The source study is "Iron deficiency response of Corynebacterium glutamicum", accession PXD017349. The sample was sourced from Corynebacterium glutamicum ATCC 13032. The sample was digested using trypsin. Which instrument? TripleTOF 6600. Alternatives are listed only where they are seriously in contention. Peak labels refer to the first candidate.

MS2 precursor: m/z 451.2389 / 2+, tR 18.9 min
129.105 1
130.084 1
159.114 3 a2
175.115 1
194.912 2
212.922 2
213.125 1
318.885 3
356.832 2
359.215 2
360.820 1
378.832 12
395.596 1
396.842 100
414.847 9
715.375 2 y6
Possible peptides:
1) SVNIEPSR (prob. 60%)
2) anything else (prob. 40%)
Precursor neutral mass: 900.463 Da